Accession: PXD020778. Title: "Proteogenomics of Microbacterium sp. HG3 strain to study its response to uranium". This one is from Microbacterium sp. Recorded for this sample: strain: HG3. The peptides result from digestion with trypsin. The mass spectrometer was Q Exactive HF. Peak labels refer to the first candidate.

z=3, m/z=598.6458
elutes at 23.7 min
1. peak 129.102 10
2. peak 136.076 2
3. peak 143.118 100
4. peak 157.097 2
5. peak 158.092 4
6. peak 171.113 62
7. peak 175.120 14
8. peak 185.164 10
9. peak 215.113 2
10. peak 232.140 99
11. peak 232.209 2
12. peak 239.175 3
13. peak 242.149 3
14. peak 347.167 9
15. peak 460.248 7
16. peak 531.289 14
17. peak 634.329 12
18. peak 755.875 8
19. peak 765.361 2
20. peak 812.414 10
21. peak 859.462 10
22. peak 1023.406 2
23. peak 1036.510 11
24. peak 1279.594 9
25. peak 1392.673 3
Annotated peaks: 143.118 = a(2), 158.092 = y(1)-NH3, 171.113 = b(2), 175.120 = y(1), 215.113 = y(2)-NH3, 232.140 = y(2), 242.149 = internal IGA, 347.167 = y(3), 460.248 = y(4), 531.289 = y(5), 634.329 = y(12)++, 755.875 = y(15)++, 812.414 = y(16)++, 859.462 = y(9)
Possible identities:
1. AVIGADHRDGGTIAIDGR 99%
Modified residues: none
Elemental formula: C74H124N26O26
Monoisotopic mass: 1792.9180 Da
Precursor mass error: -1.4 ppm
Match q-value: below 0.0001